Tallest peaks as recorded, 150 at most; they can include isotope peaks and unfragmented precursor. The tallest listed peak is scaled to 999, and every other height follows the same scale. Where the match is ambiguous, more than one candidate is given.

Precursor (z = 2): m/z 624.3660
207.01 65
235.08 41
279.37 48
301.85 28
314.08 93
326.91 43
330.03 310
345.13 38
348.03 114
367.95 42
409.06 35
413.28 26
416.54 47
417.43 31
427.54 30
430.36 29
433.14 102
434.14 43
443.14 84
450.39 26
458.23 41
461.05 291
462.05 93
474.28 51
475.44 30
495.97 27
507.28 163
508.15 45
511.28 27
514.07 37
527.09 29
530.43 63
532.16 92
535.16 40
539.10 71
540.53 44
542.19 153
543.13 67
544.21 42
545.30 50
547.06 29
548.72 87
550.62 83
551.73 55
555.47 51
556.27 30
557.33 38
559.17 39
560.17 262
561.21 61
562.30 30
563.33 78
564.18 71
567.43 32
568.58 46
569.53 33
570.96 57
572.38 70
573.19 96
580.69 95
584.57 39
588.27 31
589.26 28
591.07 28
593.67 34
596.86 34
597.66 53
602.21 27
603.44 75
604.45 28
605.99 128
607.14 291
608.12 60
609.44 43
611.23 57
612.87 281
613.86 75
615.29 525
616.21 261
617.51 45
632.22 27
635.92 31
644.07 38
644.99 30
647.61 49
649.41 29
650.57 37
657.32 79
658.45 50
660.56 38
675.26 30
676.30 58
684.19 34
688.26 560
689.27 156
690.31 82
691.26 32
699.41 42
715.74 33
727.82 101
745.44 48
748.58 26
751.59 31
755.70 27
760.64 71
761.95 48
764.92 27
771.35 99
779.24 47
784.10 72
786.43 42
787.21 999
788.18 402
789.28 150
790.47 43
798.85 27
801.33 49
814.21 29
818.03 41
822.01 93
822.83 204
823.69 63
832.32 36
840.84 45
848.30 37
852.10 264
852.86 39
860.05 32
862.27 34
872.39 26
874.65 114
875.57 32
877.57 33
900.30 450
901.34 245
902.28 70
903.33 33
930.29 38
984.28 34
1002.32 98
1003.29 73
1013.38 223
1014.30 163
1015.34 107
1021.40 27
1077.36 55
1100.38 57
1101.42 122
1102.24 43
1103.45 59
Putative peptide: FSLLVDDLVVK
Posterior probability: 99%
Modifications: none | Theoretical neutral mass: 1246.7173 Da | Error: +0.1 ppm | Share of listed intensity explained: 48% | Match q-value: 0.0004
Interpreted peaks: y3+ +VVK at 345.13, y4+ +L at 458.23, y5+ +D at 573.19, y6+ +D at 688.26, y7+ +V at 787.21, y8+ +L at 900.30, y9+ +L at 1013.38, y9++ at 507.28, y10++ +S at 550.62, b3+ +FSL at 348.03, b4+ +L at 461.05, b5+ +V at 560.17, b6+ +D at 675.26, b9+ +DLV at 1002.32, b10+ +V at 1101.42, b3-H2O+ at 330.03, b4-H2O+ at 443.14, b5-H2O+ at 542.19, a2+ at 207.01, a4+ at 433.14, a5+ at 532.16, precursor-H2O++ at 615.29, b4+ isotope at 462.05, b5-H2O+ isotope at 543.13, b5+ isotope at 561.21, y6+ isotope at 689.27, y7+ isotope at 788.18, y8+ isotope at 901.34, b9+ isotope at 1003.29, y9+ isotope at 1014.30, b10+ isotope at 1102.24

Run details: Source organism: Ceratopteris richardii. The protein sample was treated with trypsin for digestion. The measurements were made on Orbitrap Fusion. The fragment scans are low resolution (about ±0.5 m/z).